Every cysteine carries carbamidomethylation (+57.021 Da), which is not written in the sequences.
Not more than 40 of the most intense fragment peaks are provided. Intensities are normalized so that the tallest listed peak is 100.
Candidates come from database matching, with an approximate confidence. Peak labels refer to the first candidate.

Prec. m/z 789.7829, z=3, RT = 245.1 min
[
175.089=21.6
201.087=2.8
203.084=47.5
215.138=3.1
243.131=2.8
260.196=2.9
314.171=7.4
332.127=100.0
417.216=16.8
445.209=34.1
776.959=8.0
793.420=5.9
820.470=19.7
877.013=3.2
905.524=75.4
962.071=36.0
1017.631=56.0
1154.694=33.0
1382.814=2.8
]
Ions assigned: b3 at 332.127, y17^2+ at 905.524, y9 at 1017.631, b2 at 203.084, y18^2+ at 962.071, b4 at 445.209, y10 at 1154.694, a2 at 175.089, y15^2+ at 820.470, a4 at 417.216, y14^2+ at 776.959, AEI internal at 314.171, y16^2+ at 877.013, EI-28 internal at 215.138, y2 at 260.196, AE internal at 201.087, EI internal at 243.131
Suggested sequence: MAEIIGLSGLEVHPLVLATYLK (0.99)
Mods: none | Calculated monoisotopic mass: 2366.3283 Da | Precursor error: -0.6 ppm | Intensity explained: 98% | Bonds covered: 10 of 21 | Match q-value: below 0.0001 | Organism: Pseudomonas putida | Precursor neutral mass: 2366.327 Da

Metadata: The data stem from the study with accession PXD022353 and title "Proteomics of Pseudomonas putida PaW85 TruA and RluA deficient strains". Sampled organism(s): Pseudomonas putida KT2440. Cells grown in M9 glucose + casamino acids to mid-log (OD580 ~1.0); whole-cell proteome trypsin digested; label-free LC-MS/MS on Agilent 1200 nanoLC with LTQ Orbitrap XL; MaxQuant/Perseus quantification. Experimental condition: strain: PaW85 (KT2440 isogenic); material: whole cells; genotype: rluA deletion; medium: M9 glucose + casamino acids; time: mid-log phase. Protease: trypsin. Run on LTQ Orbitrap XL.